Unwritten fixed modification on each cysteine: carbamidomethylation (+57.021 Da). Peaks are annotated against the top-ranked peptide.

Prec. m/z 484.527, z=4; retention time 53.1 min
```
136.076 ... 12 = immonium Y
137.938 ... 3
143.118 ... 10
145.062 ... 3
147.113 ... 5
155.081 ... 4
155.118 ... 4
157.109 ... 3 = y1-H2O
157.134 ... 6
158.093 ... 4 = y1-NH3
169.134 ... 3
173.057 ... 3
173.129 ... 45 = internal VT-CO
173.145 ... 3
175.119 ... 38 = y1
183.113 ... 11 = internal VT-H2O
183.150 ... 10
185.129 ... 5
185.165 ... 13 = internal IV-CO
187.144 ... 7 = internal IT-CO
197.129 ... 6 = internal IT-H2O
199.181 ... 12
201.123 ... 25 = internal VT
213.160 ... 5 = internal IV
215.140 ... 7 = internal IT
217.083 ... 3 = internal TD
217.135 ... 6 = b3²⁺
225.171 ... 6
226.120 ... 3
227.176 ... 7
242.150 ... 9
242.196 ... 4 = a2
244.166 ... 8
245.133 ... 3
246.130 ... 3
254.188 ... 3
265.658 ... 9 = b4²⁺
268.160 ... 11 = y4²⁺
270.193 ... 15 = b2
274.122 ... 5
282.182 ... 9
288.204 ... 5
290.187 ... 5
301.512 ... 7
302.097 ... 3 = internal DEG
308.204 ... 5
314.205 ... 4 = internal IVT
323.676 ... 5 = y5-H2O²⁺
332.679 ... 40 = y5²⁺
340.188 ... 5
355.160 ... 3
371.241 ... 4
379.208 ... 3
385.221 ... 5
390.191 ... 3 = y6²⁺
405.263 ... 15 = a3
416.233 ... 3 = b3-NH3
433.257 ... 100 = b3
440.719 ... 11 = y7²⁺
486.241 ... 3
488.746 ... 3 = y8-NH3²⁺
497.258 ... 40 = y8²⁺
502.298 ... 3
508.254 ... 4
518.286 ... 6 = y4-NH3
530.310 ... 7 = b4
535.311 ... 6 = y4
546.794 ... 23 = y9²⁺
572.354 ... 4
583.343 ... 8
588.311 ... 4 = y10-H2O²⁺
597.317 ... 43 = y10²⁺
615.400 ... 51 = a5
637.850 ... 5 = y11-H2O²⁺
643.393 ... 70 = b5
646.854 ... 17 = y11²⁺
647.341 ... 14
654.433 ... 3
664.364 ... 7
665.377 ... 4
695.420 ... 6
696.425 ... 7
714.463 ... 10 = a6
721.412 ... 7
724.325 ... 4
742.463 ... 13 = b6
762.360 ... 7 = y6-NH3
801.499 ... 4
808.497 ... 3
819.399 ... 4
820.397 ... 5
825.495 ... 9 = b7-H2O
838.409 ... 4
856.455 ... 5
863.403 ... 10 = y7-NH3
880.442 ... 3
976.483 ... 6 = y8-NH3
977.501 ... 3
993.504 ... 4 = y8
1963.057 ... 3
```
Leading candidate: RIYPIVTVITDEGFRR
Match confidence: firm
Mods: none; Matched intensity: 73%; Cleavages seen: 12 of 15; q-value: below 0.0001; Taxon: Streptomyces peucetius; Observed mass: 1934.079 Da

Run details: In terms of species, the sample is from Streptomyces peucetius subsp. caesius. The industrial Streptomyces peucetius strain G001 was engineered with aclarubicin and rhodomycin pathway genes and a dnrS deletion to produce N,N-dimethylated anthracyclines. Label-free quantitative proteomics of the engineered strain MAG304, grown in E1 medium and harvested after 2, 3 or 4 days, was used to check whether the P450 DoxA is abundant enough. The digesting enzyme was trypsin. Fragmentation by HCD; spectra measured on Q Exactive HF.